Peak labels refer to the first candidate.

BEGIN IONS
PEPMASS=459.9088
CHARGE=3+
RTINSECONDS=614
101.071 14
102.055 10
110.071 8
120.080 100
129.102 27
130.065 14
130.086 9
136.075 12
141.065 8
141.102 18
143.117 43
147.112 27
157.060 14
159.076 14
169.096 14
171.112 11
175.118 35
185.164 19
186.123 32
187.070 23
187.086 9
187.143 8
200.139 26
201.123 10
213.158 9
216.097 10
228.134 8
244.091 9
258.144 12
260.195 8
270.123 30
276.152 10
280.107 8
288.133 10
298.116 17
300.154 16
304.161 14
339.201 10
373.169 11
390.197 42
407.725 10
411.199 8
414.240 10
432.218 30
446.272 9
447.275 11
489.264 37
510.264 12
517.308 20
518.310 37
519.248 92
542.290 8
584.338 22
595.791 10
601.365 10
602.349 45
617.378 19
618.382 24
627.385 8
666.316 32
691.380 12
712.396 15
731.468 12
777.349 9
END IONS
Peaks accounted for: 175.118 y1, 304.161 y2, 432.218 y3, 519.248 y4, 666.316 y5, 228.134 b2, 584.338 b5, 712.396 b6, 777.349 y6-NH3, 339.201 b3-NH3, 200.139 a2, 101.071 imm Q, 102.055 imm E, 120.080 imm F
Proposed sequence: [+57.0215]-GLKLDQFSQER
Confidence in the match: 0.45
Runners-up: GLKLD[+57.0215]QFSQER, probability 0.15; GLK[+57.0215]LDQFSQER, probability 0.10; something else, probability 0.30
The doubt is over which residue is modified.
Observed mass: 1376.705 Da

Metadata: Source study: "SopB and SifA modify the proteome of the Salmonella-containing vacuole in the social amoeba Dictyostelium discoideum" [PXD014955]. The study covers Dictyostelium discoideum and Salmonella enterica subsp. enterica serovar Typhimurium str. 14028S. Conditions of this sample: fraction: gel slice 7. Enzyme: trypsin. Instrument: Q Exactive (fragmentation by HCD).